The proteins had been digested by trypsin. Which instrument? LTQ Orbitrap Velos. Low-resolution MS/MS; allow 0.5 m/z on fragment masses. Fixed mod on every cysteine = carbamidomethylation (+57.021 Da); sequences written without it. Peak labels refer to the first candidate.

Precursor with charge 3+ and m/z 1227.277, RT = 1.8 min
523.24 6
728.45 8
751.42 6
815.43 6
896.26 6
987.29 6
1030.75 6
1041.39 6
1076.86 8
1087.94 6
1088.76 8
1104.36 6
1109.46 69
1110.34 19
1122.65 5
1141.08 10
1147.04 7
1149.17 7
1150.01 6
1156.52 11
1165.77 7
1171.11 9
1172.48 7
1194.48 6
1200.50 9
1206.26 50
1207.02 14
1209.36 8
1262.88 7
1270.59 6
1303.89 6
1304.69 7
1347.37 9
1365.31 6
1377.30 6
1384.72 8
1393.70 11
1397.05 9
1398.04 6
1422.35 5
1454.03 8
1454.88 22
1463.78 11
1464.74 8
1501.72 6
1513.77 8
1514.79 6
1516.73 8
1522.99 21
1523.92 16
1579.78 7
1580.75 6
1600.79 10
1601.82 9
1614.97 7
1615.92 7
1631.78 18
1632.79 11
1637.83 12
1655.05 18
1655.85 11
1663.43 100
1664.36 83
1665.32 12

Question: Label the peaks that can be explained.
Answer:
m/z 728.45: y6
m/z 815.43: y7 +S
m/z 1156.52: y10 +NNL
m/z 1384.72: y12 +DI
m/z 1513.77: y13 +E
m/z 1165.77: y20++
m/z 1303.89: y22++ +EF
m/z 1347.37: y23++ +S
m/z 1397.05: y24++ +V
m/z 1454.03: y25++ +D
m/z 1522.99: y26++ +H
m/z 1614.97: y28++ +AL
m/z 1076.86: y28+++
m/z 1663.43: y29++ +P
m/z 1147.04: y30+++ +I
m/z 1194.48: y32+++ +AA
m/z 523.24: b6
m/z 1463.78: b14
m/z 1206.26: b22++
m/z 1262.88: b23++ +I
m/z 1109.46: y19++ or y29+++
m/z 1141.08: b31+++ or y30-H2O+++
m/z 1600.79: y14 or b15
m/z 1464.74: b14 13C
m/z 1514.79: y13 13C

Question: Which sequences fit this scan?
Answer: VAAIPALHDVSEFIHFACTSEDINNLSHALM[Oxidation]LK
Certainty: high

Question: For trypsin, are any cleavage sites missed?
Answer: None were missed.

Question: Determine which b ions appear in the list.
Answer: b6, b14, b22 and b23.

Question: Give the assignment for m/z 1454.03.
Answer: It is y25++ at m/z 1454.03: the last 25 residues (DVSEFIHFACTSEDINNLSHALMLK), charge 2+.